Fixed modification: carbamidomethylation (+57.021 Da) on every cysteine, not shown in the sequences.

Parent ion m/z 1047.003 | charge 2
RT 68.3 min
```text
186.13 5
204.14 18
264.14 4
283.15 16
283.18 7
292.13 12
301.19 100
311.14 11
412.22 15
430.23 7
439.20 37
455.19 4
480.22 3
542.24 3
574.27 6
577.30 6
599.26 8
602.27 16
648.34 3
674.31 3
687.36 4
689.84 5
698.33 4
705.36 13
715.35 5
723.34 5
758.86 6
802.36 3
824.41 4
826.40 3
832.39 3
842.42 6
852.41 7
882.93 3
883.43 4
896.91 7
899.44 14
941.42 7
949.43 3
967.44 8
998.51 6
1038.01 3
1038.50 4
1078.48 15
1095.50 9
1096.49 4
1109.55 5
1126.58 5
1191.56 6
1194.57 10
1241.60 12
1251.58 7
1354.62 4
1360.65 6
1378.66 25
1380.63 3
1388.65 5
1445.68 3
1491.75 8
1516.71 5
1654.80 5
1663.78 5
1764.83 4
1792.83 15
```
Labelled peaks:
m/z 204.14: y2 +GK
m/z 301.19: y3 +P
m/z 430.23: y4 +E
m/z 577.30: y5 +F
m/z 648.34: y6 +A
m/z 705.36: y7 +G
m/z 842.42: y8 +H
m/z 899.44: y9 +G
m/z 998.51: y10 +V
m/z 1126.58: y11 +Q
m/z 1241.60: y12 +D
m/z 1378.66: y13 +H
m/z 689.84: y13++
m/z 1491.75: y14 +I
m/z 1654.80: y15 +Y
m/z 311.14: b2 +FY
m/z 439.20: b3 +Q
m/z 602.27: b4 +Y
m/z 715.35: b5 +I
m/z 852.41: b6 +H
m/z 967.44: b7 +D
m/z 1095.50: b8 +Q
m/z 1194.57: b9 +V
m/z 1251.58: b10 +G
m/z 1388.65: b11 +H
m/z 1445.68: b12 +G
m/z 723.34: b12++
m/z 1516.71: b13 +A
m/z 758.86: b13++
m/z 1663.78: b14 +F
m/z 832.39: b14++
m/z 1792.83: b15 +E
m/z 896.91: b15++
m/z 186.13: y2-H2O
m/z 283.18: y3-H2O
m/z 412.22: y4-H2O
m/z 687.36: y7-H2O
m/z 824.41: y8-H2O
m/z 1109.55: y11-NH3
m/z 1360.65: y13-H2O
m/z 882.93: y16-H2O++
m/z 883.43: y16-NH3++
m/z 698.33: b5-NH3
m/z 949.43: b7-H2O
m/z 283.15: a2
m/z 574.27: a4
m/z 1764.83: a15
m/z 1038.01: parent-H2O++
m/z 1038.50: parent-NH3++
m/z 264.14: int YQ-CO
m/z 292.13: int YQ
m/z 455.19: int YQY
m/z 480.22: int HDQV
Peptide matches:
- FYQYIHDQVGHGAFEPGK, probability 99%
Backbone bonds with an ion: 15 of 17
Order not fixed by the main ion series: F1-Y2, G17-K18

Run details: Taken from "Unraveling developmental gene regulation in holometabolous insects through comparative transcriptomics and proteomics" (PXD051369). organism=Bombyx mori. The enzyme used for digestion was trypsin. Spectra from Orbitrap Exploris 480, fragmentation method HCD.